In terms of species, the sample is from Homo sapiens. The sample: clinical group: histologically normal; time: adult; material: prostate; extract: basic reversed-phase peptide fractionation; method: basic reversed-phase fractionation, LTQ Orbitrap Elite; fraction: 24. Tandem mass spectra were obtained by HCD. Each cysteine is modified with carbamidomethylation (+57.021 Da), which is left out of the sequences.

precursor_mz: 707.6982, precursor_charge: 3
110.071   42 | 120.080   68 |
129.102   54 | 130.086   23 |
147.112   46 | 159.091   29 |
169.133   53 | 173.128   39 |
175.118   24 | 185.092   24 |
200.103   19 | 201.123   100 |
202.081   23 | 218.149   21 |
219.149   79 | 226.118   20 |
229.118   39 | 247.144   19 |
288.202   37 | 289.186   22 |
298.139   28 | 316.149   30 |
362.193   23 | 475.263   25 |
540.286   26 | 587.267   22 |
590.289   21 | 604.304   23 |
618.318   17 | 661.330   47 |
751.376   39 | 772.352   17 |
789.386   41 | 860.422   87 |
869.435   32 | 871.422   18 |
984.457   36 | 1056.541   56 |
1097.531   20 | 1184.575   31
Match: FVDKNFINSPVAQADWAAK
Confidence in the match: 99%
Mods: none; Formula: C98H145N25O28; Monoisotopic mass: 2120.0691 Da; Backbone bonds with an ion: 12 of 18; Source protein: Myosin-11 (MYH11, P35749); Protein positions: 15-33; Organism: Homo sapiens; Precursor neutral mass: 2120.073 Da
Explained peaks:
F immonium	120.080
y1-H2O	129.102
y1-NH3	130.086
y1	147.112
W immonium	159.091
internal-SP	185.092
internal-AQ	200.103
y2-NH3	201.123
internal-NS	202.081
y2	218.149
a2	219.149
b2	247.144
y3	289.186
y4	475.263
y5	590.289
b5	604.304
y6	661.330
b6	751.376
y7-NH3	772.352
y7	789.386
y8	860.422
y10	1056.541